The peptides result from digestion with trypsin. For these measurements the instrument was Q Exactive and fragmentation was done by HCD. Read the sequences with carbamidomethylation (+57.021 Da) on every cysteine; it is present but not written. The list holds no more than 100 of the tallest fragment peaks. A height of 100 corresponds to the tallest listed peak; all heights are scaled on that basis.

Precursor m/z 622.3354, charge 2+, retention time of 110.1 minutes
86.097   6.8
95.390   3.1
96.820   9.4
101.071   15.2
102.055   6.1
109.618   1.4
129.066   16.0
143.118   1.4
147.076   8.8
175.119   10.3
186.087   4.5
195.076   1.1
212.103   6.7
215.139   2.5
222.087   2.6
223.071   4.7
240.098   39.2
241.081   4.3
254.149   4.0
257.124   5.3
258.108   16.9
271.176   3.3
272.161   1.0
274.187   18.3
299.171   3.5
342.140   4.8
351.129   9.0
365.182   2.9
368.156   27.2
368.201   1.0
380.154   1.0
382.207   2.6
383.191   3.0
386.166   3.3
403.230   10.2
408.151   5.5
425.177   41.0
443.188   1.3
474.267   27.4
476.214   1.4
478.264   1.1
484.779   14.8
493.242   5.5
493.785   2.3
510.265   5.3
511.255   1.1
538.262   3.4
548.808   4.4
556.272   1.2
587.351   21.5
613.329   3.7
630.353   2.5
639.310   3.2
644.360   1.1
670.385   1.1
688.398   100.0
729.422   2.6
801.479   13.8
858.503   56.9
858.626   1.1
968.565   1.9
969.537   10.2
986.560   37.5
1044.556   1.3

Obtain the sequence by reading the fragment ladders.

Precursor m/z = 622.3354, charge = 2+, neutral mass = 1242.656 Da.

The y ladder begins at 19.018 (water plus a proton) and is read from the C-terminus:
y1 175.119: +156.101 = R
y2 274.187: +99.068 = V
y3 403.230: +129.043 = E
y4 474.267: +71.037 = A
y5 587.351: +113.084 = L/I
y6 688.398: +101.047 = T
y7 801.479: +113.081 = L/I
y8 858.503: +57.024 = G
y9 986.560: +128.057 = Q
From the end of the y ladder to the whole peptide (MH+): 257.10 = perhaps A + W, or E + Q (order unknown)

The b series goes from the N-terminus, and its starting value is a proton (1.007):
b2 258.108: +257.101 = perhaps A + W, or C(+57.02) + P, or E + Q (order unknown)
b3 386.166: +128.058 = Q
b4 443.188: +57.022 = G
b5 556.272: +113.084 = L/I

Together the steps give [257.101]QGLTLAEVR, with each open stretch written as its mass. Each L may be isoleucine.

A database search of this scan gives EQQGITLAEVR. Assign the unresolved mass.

257.101 Da is EQ, whose residues add up to 257.101.
Peptide mass: 1242.657 Da (calculated).

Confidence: 0.99
Explained peaks: 688.398 = y6+, 858.503 = y8+, 425.177 = b4-H2O+, 240.098 = b2-H2O+, 986.560 = y9+, 474.267 = y4+, 368.156 = b3-H2O+, 587.351 = y5+, 274.187 = y2+, 258.108 = b2+, 101.071 = imm. Q, 484.779 = y9-H2O++, 801.479 = y7+, 175.119 = y1+, 969.537 = y9-NH3+, 403.230 = y3+, 86.097 = imm. L/I, 102.055 = a1+, 257.124 = int. QQ, 186.087 = int. QG, 548.808 = y10-H2O++, 241.081 = b2-NH3+, 254.149 = int. GIT-H2O, 613.329 = prec-H2O++, 299.171 = int. QGI, 538.262 = b5-H2O+, 386.166 = b3+, 639.310 = b6-H2O+, 215.139 = int. IT, 493.785 = y9++, 443.188 = b4+, 556.272 = b5+, 670.385 = y6-H2O+, 272.161 = int. GIT